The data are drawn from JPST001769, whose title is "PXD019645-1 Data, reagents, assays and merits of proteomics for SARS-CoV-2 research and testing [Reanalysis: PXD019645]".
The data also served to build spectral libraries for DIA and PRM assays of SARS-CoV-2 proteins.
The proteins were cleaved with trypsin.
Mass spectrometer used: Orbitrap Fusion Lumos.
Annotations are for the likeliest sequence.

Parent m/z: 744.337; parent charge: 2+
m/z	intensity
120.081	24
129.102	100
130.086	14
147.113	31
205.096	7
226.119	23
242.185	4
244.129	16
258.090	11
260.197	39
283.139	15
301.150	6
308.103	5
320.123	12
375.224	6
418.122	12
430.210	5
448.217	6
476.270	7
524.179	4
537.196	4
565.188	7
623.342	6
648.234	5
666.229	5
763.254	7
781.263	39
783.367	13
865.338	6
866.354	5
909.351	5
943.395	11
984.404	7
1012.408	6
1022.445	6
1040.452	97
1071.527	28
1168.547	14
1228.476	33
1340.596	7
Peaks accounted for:
Imm-F: 120.081
y1-18: 129.102
y1-17: 130.086
y1: 147.113
b2: 205.096
y2-18: 242.185
int. DK: 244.129
int. PC[Carbamidomethyl]: 258.090
y2: 260.197
int. GDK: 301.150
b3: 320.123
y3: 375.224
int. PC[Carbamidomethyl]C[Carbamidomethyl]: 418.122
b4-18: 430.210
b4: 448.217
y4: 476.270
int. C[Carbamidomethyl]FTD: 524.179
int. PC[Carbamidomethyl]C[Carbamidomethyl]F: 565.188
y5: 623.342
int. PC[Carbamidomethyl]C[Carbamidomethyl]FTD: 781.263
y6: 783.367
b7: 865.338
y7: 943.395
a8: 984.404
b8: 1012.408
y8-18: 1022.445
y8: 1040.452
y9: 1168.547
b10: 1228.476
y11: 1340.596
Possible peptides:
1) FGDKPC[Carbamidomethyl]C[Carbamidomethyl]FTDLK (0.99)
PTMs: carbamidomethylation on C6 and carbamidomethylation on C7
Elemental formula: C65H98N16O20S2
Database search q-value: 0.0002
Observed mass: 1486.659 Da
Order taken from the database: none